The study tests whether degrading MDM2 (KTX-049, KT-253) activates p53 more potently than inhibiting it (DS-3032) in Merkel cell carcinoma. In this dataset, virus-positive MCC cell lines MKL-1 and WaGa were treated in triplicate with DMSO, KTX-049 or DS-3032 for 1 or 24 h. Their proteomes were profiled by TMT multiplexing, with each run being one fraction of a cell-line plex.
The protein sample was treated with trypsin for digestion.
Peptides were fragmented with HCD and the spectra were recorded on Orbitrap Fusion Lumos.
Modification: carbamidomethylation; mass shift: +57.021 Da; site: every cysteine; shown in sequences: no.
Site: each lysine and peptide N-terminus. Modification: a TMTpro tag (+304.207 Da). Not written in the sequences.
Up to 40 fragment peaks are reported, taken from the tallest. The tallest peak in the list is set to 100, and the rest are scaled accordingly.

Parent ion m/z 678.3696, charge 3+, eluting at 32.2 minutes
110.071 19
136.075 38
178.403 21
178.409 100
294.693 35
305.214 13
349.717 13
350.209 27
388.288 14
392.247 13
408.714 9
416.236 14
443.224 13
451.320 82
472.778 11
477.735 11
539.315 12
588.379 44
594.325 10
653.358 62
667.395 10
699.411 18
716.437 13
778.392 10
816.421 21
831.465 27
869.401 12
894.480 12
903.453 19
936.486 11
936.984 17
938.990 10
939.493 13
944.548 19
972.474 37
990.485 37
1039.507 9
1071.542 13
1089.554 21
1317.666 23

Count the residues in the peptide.
It has 12 residues.

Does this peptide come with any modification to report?
No modification to report.

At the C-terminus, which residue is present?
Lysine, symbol K.

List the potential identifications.
SFNYSSVLDQHK (high, 99%)

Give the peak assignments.
  451.320 y1+
  588.379 y2+
  294.693 y2++
  716.437 y3+
  831.465 y4+
  416.236 y4++
  944.548 y5+
  472.778 y5++
  392.247 b1+
  539.315 b2+
  653.358 b3+
  816.421 b4+
  903.453 b5+
  990.485 b6+
  1089.554 b7+
  1317.666 b9+
  699.411 y3-NH3+
  350.209 y3-NH3++
  972.474 b6-H2O+
  1071.542 b7-H2O+
  110.071 imm. H
  136.075 imm. Y
  305.214 tag ion

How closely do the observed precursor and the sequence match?
The calculated value is m/z 678.3698, and the resulting error is -0.3 ppm.

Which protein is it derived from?
Zinc finger protein 62 homolog (ZFP62, Q8NB50), residues 233 to 244.

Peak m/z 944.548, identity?
The signal at m/z 944.548 is annotated y5+: the last 5 residues (LDQHK), charge 1+.

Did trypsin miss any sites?
No missed cleavages.